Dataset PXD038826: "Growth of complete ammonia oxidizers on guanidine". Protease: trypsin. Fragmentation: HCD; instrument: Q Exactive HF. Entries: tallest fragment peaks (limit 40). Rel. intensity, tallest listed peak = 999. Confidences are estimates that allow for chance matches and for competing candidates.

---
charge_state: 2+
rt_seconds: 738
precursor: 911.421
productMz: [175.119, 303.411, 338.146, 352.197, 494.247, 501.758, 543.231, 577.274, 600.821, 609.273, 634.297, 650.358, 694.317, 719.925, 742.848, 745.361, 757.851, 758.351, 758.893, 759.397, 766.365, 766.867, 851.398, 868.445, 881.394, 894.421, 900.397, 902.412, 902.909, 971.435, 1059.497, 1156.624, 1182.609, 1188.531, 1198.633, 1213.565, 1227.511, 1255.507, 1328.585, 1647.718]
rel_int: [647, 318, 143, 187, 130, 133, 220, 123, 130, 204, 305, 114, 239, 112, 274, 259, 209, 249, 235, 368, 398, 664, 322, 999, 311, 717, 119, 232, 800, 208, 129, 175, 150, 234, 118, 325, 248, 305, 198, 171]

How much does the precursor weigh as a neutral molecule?
1820.827 Da, found by subtracting 1.00728 from the m/z and multiplying the difference by 2.

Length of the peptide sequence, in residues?
The peptide is 15 residues long.

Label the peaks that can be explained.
{"y1": 175.119, "y5": 634.297, "y7": 900.397, "y8": 971.435, "y10": 1213.565, "y11": 1328.585, "y12(2+)": 742.848, "b3": 338.146, "b4": 494.247, "b5": 609.273, "b7": 851.398, "b9": 1059.497, "b10": 1188.531, "b12(2+)": 694.317, "b14": 1647.718, "prec-18(2+)": 902.412, "prec-17(2+)": 902.909}

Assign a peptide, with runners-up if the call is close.
AHERDLEAHEAQMER
Certainty: very high, 99%
Runners-up: none close

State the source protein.
C4-type zinc ribbon domain-containing protein (NITINOP_0109, A0A0S4KP15), residues 44 to 58.

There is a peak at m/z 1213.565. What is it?
Assignment for m/z 1213.565: y10, i.e. the last 10 residues (LEAHEAQMER), charge 1+.

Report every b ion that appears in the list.
b3, b4, b5, b7, b9, b10, b12 and b14.

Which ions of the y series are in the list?
y1, y5, y7, y8, y10, y11 and y12.